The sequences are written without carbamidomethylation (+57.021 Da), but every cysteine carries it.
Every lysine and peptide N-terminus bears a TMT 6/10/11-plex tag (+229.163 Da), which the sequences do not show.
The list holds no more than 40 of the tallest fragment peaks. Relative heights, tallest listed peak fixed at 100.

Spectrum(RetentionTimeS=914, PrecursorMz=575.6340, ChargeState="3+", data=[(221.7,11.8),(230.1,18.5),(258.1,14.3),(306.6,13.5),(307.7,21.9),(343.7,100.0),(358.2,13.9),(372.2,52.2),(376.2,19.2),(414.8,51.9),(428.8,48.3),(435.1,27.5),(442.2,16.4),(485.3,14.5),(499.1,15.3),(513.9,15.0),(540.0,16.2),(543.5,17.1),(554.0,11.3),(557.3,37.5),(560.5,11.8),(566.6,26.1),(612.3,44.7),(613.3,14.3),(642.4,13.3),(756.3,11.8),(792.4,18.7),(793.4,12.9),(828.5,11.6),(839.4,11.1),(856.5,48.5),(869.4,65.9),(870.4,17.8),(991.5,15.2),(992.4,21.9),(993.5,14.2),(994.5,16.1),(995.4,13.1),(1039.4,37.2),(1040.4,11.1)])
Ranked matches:
* RGQDGIP(+15.99)GSP(+15.99)GPP(+15.99)GR, 70%
Fragment ions: 442.2 [y4], 221.7 [y4^2], 499.1 [y5], 612.3 [y6], 306.6 [y6^2], 756.3 [y8], 869.4 [y9], 435.1 [y9^2], 1039.4 [y11], 343.7 [b4^2], 372.2 [b5^2], 856.5 [b6], 428.8 [b6^2], 485.3 [b7^2], 513.9 [b8^2], 557.3 [b9^2], 642.4 [b11^2], 839.4 [b6-NH3], 358.2 [a1], 828.5 [a6], 613.3 [y6 isotope], 870.4 [y9 isotope], 1040.4 [y11 isotope]

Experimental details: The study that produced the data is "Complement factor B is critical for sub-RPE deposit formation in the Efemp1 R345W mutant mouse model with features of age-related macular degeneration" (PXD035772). The sample was obtained from Mus musculus. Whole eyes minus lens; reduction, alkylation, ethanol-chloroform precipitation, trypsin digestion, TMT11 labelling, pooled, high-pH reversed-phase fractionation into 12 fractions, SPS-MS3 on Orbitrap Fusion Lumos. Digestion of the proteins employed trypsin. Peptides were fragmented with CID and the spectra were recorded on Orbitrap Fusion Lumos. The fragment scans are low resolution (about ±0.5 m/z).